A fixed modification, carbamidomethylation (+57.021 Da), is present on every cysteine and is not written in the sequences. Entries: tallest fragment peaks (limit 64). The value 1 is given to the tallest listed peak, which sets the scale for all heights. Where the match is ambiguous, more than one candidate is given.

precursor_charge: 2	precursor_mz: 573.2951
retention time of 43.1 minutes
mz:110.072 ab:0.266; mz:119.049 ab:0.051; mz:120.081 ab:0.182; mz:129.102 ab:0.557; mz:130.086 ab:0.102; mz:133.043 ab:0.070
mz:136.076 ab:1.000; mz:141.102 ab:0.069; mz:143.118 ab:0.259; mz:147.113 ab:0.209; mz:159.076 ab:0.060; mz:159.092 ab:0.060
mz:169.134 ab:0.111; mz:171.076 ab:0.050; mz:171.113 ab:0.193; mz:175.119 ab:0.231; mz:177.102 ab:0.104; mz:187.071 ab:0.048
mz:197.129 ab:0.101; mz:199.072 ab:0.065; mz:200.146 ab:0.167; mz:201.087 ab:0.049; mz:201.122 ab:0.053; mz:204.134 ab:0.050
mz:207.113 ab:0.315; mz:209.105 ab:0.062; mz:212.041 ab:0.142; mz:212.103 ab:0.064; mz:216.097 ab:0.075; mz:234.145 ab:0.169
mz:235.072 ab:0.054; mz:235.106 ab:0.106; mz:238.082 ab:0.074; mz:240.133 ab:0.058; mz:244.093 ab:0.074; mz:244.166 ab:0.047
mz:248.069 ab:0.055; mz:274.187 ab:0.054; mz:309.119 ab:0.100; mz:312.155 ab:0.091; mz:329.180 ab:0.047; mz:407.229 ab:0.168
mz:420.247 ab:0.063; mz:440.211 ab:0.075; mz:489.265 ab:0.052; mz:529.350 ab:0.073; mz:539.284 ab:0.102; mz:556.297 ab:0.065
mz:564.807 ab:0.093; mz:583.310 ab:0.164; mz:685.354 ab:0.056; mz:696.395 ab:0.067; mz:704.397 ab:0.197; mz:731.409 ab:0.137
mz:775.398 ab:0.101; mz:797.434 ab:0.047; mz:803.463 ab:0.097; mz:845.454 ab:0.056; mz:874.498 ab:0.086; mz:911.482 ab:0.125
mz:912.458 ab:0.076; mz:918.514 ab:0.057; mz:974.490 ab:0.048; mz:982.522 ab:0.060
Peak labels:
147.113	y1
234.145	y2
420.247	y4
583.310	y5
696.395	y6
797.434	y7
911.482	y8
982.522	y9
235.106	b2
912.458	b8
129.102	y1-H2O
130.086	y1-NH3
207.113	a2
329.180	internal NTI
136.076	Imm-Y
Peptide matches:
1) YANTIYSVSK [99%]
Monoisotopic mass: 1144.5764 Da
Mass error: -0.7 ppm
Cleavages seen: 8 of 9
Protein: 3-hydroxyacyl-CoA dehydrogenase (GEV33_006555, A0A8J6HKZ5)
Position in protein: 251-260
Organism: Tenebrio molitor

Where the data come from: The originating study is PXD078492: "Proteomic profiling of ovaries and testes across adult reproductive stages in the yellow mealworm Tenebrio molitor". This one is from Tenebrio molitor. Sample details: material: ovary; time: 1 days post-eclosion. Enzyme used for proteolysis: trypsin. The fragmentation method was HCD, and the measurements were made on Q Exactive HF.